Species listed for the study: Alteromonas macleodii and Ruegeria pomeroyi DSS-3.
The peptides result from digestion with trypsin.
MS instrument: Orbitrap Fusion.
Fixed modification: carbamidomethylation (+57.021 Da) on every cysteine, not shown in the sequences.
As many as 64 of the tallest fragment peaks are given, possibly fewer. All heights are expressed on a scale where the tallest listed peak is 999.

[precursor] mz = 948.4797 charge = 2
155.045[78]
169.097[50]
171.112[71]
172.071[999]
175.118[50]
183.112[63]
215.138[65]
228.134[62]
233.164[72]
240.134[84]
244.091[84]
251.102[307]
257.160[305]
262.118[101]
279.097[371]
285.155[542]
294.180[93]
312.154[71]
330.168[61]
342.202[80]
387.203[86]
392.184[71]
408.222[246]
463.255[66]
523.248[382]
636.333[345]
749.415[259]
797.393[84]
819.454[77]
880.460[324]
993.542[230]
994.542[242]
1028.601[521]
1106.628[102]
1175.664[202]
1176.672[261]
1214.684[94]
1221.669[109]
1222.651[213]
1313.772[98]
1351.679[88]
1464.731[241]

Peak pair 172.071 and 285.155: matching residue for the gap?
The separation is 113.084, consistent with leucine or isoleucine (L/I) at residue mass 113.084.

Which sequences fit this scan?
{"GNLFNEDLLMLLDNFK": 0.99}

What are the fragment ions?
294.180 (y(2)+), 408.222 (y(3)+), 523.248 (y(4)+), 636.333 (y(5)+), 749.415 (y(6)+), 880.460 (y(7)+), 993.542 (y(8)+), 1106.628 (y(9)+), 1464.731 (y(12)+), 172.071 (b(2)+), 285.155 (b(3)+), 797.393 (y(13)-H2O++), 155.045 (b(2)-NH3+), 257.160 (a(3)+), 228.134 (int(NL)), 244.091 (int(NE)), 262.118 (int(FN)), 342.202 (int(DLL)), 994.542 (y(8)+ M+1)